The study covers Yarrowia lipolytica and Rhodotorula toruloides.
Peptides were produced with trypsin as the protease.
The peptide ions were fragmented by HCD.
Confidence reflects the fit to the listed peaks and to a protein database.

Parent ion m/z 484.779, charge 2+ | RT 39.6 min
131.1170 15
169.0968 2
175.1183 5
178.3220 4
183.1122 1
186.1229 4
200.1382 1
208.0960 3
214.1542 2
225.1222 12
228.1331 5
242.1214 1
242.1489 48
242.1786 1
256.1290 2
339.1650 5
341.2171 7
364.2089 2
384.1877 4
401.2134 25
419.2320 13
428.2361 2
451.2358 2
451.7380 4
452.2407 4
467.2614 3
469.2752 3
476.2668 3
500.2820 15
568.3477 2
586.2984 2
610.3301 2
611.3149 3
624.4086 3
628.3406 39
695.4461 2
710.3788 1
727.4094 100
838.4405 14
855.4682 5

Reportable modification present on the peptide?
No, none to report.

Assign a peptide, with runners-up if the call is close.
LQVQVPER
Confidence: 99%

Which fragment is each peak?
175.12 [y1] | 200.14 [int(QV-CO)] | 214.15 [a2] | 225.12 [b2-NH3] | 228.13 [int(QV)] | 242.15 [b2] | 341.22 [b3] | 364.21 [y6++] | 384.19 [y3-NH3] | 401.21 [y3] | 419.23 [y7-H2O++] | 428.24 [y7++] | 469.28 [b4] | 476.27 [precursor-NH3++] | 500.28 [y4] | 568.35 [b5] | 610.33 [y5-H2O] | 611.31 [y5-NH3] | 628.34 [y5] | 710.38 [y6-NH3] | 727.41 [y6] | 838.44 [y7-NH3] | 855.47 [y7]

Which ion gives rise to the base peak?
For m/z 727.4094, the assignment is y6: the last 6 residues (VQVPER), charge 1+.